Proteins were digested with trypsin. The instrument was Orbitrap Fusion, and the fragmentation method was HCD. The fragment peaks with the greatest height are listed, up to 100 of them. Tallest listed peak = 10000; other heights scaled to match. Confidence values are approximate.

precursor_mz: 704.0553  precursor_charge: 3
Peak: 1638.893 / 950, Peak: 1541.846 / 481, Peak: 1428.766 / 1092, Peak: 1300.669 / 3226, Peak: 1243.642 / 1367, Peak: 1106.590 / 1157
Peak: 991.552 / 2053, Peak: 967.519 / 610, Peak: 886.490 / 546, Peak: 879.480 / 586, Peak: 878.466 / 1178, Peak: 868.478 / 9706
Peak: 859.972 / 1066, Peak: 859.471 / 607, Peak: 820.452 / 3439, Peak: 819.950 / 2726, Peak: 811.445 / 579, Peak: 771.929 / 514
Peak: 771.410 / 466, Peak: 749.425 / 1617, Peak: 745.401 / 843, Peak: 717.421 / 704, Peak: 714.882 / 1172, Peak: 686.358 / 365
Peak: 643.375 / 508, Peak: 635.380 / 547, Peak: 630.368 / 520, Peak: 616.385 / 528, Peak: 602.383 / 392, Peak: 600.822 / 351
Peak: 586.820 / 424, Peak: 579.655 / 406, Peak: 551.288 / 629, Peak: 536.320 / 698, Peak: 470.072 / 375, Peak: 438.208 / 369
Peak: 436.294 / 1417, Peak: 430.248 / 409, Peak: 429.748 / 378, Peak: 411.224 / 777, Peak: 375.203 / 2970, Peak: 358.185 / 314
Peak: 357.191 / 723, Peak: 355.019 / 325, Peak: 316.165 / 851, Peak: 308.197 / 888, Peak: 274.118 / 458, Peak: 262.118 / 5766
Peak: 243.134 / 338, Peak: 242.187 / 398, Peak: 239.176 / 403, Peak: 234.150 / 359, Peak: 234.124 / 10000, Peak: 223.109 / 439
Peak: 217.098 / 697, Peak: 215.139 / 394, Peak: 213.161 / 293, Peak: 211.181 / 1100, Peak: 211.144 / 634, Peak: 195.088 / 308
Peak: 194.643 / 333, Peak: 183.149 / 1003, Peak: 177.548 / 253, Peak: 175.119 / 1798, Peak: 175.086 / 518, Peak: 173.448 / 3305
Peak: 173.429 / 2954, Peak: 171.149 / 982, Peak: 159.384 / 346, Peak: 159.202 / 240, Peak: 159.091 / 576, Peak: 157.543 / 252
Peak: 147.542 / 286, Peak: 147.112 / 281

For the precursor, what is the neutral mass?
The neutral mass is 2109.144 Da, from (m/z − 1.00728) × 3.

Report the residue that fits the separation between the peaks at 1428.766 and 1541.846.
Observed difference: 113.080. Matching residue: leucine or isoleucine (L/I). Residue mass: 113.084.

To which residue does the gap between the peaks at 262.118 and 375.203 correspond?
gap=113.085; residue=leucine or isoleucine (L/I); residue mass=113.084

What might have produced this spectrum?
NFIPPIKGHDLENVFTLR
Confidence: firm
Competing matches: n/a

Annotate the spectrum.
y1+ 175.12; y4+ 536.32; y5+ 635.38; y6+ 749.43; y7+ 878.47; y8+ 991.55; y9+ 1106.59; y10+ 1243.64; y11+ 1300.67; y12+ 1428.77; y12++ 714.88; y13+ 1541.85; y14+ 1638.89; y14++ 819.95; y15++ 868.48; b2+ 262.12; b3+ 375.20; y14-NH3++ 811.45; y15-H2O++ 859.47; y15-NH3++ 859.97; b3-H2O+ 357.19; a2+ 234.12; internal IP-CO 183.15; internal GH 195.09; internal IP 211.14; internal TL 215.14; internal IK 242.19; internal LE 243.13; internal IPP 308.20; internal PPIK 436.29; internal KGHD 438.21; internal PPIKGH 630.37; y14++ iso1 820.45